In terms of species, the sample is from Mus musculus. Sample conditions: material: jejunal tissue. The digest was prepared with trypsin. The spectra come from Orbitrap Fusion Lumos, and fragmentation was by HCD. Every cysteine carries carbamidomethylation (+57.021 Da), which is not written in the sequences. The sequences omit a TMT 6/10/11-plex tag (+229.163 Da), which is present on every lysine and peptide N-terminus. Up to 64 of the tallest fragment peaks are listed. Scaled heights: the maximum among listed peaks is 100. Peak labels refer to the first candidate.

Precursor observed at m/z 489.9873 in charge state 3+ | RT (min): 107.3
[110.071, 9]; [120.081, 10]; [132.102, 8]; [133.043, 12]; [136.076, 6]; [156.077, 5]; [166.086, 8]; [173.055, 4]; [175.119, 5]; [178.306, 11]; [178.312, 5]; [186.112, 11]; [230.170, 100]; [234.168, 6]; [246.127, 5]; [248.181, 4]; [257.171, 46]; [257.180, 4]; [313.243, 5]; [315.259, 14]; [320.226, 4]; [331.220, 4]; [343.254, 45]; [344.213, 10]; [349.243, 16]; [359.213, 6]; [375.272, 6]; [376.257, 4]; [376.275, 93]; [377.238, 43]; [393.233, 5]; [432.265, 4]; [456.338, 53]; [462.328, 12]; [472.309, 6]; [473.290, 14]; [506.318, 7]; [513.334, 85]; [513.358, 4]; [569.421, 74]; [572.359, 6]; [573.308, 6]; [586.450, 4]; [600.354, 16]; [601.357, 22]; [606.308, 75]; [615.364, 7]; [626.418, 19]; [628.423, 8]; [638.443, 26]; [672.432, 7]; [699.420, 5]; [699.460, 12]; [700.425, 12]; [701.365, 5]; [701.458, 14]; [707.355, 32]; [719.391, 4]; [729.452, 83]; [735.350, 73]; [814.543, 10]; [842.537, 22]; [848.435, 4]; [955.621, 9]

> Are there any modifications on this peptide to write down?
None to report.

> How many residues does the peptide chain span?
Length: 8 residues.

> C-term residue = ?
Lysine [K].

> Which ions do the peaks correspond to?
110.071	immonium H
133.043	immonium C(cam)
230.170	whole tag
257.171	y2++
315.259	a1
343.254	b1
376.275	y1
456.338	b2
513.334	y2
569.421	b3
626.418	y3
701.458	a4
729.452	b4
814.543	a5
842.537	b5
955.621	b6

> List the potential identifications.
LLLCLLHK, probability 99%